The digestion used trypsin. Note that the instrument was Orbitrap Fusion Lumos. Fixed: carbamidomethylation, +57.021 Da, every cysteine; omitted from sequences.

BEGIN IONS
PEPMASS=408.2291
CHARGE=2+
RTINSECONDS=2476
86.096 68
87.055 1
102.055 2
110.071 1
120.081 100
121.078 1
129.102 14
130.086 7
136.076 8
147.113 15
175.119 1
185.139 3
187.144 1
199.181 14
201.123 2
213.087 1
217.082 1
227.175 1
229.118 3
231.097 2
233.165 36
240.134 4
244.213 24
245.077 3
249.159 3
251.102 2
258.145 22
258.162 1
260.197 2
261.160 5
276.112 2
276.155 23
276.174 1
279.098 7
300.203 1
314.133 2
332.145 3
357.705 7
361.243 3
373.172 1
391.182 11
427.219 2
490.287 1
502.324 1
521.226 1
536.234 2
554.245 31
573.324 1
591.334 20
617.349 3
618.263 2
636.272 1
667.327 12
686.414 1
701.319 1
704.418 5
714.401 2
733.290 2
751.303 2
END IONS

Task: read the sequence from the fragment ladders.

The neutral mass is 814.444 Da for the 2+ precursor at m/z 408.2291.

The y-ion series, read from the C-terminus, with a start of 19.018 (water plus a proton):
y1 147.113: +128.095 = K
y2 276.155: +129.042 = E
y4 502.324: +226.169 = perhaps L/I + L/I
y5 617.349: +115.025 = D
y6 714.401: +97.052 = P
Gap between the last y ion and the whole peptide (MH+): 101.05 = T

b ladder (N-terminus first), start = proton (1.007):
b(n) 314.133: +313.126 = a gap, not read here
b(n) 427.219: +113.086 = L/I
MH+ less water exceeds the last b ion by 370.22, corresponding to a gap, not read here

Joining the ladders at b 427.219 and y 276.155: 113.08 = L/I

Matched to TPDLLEK, 814.444 Da calc. These steps cannot tell L from I.

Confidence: very strong, 99%
Identified fragments: Imm-L/I (86.10), Imm-E (102.06), y1-18 (129.10), y1-17 (130.09), y1 (147.11), y2-18 (258.15), y2 (276.16), b3 (314.13), y6(2+) (357.71), b4 (427.22), y4 (502.32), y5 (617.35), y6 (714.40)